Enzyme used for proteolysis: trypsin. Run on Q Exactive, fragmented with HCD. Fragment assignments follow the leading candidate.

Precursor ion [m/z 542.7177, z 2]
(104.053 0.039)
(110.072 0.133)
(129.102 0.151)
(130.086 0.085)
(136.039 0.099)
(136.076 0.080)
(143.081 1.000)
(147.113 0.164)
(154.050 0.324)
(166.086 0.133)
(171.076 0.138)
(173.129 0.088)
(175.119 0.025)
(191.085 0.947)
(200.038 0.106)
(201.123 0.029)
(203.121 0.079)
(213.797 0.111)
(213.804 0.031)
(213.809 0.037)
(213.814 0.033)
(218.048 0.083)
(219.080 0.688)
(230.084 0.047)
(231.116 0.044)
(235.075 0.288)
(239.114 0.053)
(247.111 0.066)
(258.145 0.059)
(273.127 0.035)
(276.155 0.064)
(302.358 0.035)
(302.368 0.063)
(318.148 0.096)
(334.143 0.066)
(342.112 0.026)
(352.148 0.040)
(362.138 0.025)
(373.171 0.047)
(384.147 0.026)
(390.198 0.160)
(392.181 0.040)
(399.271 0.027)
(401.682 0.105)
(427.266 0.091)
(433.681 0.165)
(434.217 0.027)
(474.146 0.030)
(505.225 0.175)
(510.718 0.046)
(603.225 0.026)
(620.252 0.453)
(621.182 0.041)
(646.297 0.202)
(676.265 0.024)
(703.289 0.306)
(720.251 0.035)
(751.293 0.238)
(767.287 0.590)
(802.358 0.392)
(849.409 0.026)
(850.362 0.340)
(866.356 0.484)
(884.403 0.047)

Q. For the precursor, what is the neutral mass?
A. Neutral mass = 2 × (m/z − 1.00728) = 1083.421 Da.

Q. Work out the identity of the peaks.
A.
m/z 147.113: y1
m/z 276.155: y2
m/z 390.198: y3
m/z 505.225: y4
m/z 620.252: y5
m/z 767.287: y6
m/z 384.147: y6(2+)
m/z 866.356: y7
m/z 433.681: y7(2+)
m/z 219.080: b2
m/z 318.148: b3
m/z 129.102: y1-H2O
m/z 130.086: y1-NH3
m/z 258.145: y2-H2O
m/z 373.171: y3-NH3
m/z 603.225: y5-NH3
m/z 703.289: y6-CH4SO
m/z 352.148: y6-CH4SO(2+)
m/z 802.358: y7-CH4SO
m/z 401.682: y7-CH4SO(2+)
m/z 191.085: a2
m/z 510.718: parent-CH4SO(2+)
m/z 203.121: internal MV-CO
m/z 231.116: internal MV
m/z 247.111: internal VM(+15.99)
m/z 362.138: internal VM(+15.99)D
m/z 474.146: internal DDNE
m/z 104.053: imm. M

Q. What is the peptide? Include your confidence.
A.
1. SMVM(+15.99)DDNEK	98%

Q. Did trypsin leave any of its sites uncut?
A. None.

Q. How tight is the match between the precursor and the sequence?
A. theoretical_mz=542.7179; error=-0.4 ppm.